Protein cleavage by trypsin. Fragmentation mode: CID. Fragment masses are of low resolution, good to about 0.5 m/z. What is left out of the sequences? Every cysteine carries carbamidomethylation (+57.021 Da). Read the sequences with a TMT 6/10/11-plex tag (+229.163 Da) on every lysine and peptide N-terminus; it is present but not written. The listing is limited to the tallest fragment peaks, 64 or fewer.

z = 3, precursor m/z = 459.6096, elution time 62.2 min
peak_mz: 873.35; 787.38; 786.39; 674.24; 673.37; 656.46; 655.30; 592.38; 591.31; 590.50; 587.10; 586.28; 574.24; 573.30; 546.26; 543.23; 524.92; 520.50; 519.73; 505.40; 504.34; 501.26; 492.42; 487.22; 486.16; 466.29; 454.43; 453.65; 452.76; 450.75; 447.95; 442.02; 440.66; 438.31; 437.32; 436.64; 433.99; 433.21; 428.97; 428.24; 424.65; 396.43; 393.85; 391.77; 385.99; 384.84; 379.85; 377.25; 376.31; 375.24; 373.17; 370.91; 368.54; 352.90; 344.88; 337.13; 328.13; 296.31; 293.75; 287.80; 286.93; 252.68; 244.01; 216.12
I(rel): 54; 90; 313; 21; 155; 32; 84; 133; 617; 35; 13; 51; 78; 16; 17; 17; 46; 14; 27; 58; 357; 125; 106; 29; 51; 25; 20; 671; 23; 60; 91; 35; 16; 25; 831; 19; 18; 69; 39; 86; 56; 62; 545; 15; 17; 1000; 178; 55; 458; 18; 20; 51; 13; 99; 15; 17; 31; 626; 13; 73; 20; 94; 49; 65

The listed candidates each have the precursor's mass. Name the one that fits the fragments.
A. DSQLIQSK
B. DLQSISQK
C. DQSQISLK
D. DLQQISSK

The peptide is DLQSISQK (B). b and y ions matched to peaks: 7 for A, 12 for B, 3 for C and 4 for D.

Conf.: confident
Ions assigned:
376.31: y1
504.34: y2
252.68: y2^2
591.31: y3
296.31: y3^2
352.90: y4^2
396.43: y5^2
586.28: b3
673.37: b4
786.39: b5
393.85: b5^2
437.32: b6^2
501.26: b7^2
655.30: b4-H2O
328.13: b4-H2O^2
384.84: b5-H2O^2
428.24: b6-H2O^2
492.42: b7-H2O^2
453.65: precursor-H2O^3
377.25: y1+i
505.40: y2+i
587.10: b3+i
592.38: y3+i
656.46: b4-H2O+i
674.24: b4+i
787.38: b5+i